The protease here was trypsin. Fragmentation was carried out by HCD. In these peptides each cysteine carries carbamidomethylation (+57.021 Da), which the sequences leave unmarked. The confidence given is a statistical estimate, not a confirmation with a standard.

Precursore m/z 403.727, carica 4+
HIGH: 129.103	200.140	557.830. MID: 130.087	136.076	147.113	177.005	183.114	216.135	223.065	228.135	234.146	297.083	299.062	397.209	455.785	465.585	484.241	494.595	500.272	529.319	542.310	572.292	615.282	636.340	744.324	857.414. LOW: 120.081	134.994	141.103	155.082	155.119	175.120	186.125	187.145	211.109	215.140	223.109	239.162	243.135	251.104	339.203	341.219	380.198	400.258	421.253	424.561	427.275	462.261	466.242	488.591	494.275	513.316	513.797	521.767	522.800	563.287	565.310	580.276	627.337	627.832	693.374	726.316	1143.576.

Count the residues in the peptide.
Peptide length = 14 residues.

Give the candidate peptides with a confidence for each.
LNIKTGKLEMSYSK, probability 99%

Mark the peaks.
y1-H2O (129.10), a2 (200.14), y2 (234.15), y10(2+) (572.29), b2 (228.14), immonium Y (136.08), y4 (484.24), y11(2+) (636.34), y13(3+) (500.27), y6 (744.32), y5 (615.28), y1 (147.11), y3 (397.21), y7 (857.41), y1-NH3 (130.09), y2-H2O (216.14), y10-H2O(2+) (563.29), internal-SY-CO (223.11), y12(3+) (462.26), internal-LE-CO (215.14), y11-NH3(2+) (627.83), y9(2+) (521.77), b2-NH3 (211.11), internal-LE (243.14), y11-H2O(2+) (627.34), internal-GK (186.13), y10 (1143.58), y11(3+) (424.56), internal-IKTG (400.26), y6-H2O (726.32), b3 (341.22), internal-SY (251.10)

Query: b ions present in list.
b2 and b3.